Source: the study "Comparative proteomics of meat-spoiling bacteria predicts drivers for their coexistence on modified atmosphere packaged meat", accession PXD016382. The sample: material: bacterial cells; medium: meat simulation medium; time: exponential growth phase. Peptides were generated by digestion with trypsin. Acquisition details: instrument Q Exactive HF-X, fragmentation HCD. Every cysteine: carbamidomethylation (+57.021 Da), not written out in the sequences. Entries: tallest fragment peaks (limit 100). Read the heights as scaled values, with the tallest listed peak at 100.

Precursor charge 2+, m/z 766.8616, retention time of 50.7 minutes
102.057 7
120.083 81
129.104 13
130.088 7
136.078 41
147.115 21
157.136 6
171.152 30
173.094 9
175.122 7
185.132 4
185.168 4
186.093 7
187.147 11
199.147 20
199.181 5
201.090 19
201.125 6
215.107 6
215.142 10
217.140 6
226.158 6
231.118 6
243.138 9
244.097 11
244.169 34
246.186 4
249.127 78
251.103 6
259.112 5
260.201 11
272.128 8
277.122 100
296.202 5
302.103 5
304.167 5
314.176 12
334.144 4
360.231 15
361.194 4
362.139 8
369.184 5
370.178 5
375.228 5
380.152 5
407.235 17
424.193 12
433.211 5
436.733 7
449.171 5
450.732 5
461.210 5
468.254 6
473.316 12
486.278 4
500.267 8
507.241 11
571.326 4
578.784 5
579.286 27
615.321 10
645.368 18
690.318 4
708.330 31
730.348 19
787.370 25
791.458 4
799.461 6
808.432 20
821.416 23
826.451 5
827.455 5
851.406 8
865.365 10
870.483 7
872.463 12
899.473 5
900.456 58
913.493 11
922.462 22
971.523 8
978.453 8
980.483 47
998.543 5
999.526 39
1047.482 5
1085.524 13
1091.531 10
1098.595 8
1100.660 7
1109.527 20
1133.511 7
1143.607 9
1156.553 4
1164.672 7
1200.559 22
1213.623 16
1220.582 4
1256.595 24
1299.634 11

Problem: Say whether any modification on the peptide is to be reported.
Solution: None.

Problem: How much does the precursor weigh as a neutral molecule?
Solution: It is 1531.709 Da, since (m/z − 1.00728) × 2 gives that value.

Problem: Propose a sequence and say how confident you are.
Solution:
1) FEFEGDYGDINVK, probability 0.99

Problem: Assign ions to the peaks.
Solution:
y1+ 147.115
y2+ 246.186
y3+ 360.231
y4+ 473.316
y6+ 645.368
y7+ 808.432
y9+ 980.483
y10+ 1109.527
y11+ 1256.595
b2+ 277.122
b3+ 424.193
y1-H2O+ 129.104
y1-NH3+ 130.088
b2-H2O+ 259.112
a2+ 249.127
int EGD 302.103
int FEG 334.144
int FEGD 449.171
immonium E 102.057
immonium F 120.083
immonium Y 136.078

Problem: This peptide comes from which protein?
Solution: DUF4097 domain-containing protein (CNY62_02700, A0A1D2LT64, Brochothrix thermosphacta), residues 206 to 218 (shared; other genes: 1).